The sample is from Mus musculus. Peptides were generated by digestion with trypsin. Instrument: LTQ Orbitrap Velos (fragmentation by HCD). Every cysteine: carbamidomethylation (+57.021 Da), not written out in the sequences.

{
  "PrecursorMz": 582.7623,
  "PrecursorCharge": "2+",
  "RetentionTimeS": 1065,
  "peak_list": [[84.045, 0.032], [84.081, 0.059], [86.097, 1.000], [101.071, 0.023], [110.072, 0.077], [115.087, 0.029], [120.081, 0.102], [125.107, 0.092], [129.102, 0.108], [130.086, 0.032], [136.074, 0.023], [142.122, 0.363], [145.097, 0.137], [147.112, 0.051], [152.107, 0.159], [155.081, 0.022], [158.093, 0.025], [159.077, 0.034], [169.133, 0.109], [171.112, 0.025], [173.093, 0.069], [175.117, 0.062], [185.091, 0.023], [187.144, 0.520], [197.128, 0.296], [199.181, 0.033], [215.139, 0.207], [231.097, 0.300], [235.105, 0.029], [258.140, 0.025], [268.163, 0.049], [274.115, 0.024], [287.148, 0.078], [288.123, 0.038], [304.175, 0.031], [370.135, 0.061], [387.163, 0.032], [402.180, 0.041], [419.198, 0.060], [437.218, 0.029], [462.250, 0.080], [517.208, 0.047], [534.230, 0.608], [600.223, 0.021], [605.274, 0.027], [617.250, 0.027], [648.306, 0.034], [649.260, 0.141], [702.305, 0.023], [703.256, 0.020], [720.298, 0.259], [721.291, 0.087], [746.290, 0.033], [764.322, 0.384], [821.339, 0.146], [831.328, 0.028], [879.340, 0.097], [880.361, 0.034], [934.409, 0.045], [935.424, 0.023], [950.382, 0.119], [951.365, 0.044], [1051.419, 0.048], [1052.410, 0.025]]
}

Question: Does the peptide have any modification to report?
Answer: None.

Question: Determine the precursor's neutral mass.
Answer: It comes to 1163.510 Da, via (m/z − 1.00728) × 2.

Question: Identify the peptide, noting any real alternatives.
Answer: {"LTADFRDDPD": "99%"}

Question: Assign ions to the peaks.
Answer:
231.097 y2
617.250 y5
764.322 y6
879.340 y7
950.382 y8
1051.419 y9
215.139 b2
934.409 b8
600.223 y5-NH3
517.208 y9-H2O 2+
197.128 b2-H2O
268.163 b3-H2O
187.144 a2
145.097 internal TA-CO
155.081 internal TA-H2O
173.093 internal TA
304.175 internal FR
387.163 internal RDD
534.230 internal DFRD
86.097 L/I immonium
120.081 F immonium

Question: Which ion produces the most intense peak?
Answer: The m/z 86.097 peak is L/I immonium, meaning the immonium ion of leucine or isoleucine.

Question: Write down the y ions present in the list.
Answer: y2, y5, y6, y7, y8 and y9.

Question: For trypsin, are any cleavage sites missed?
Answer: Yes; the enzyme missed 1, after R6.

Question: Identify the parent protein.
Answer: Aspartate aminotransferase, cytoplasmic (Got1, P05201), residues 21 to 30.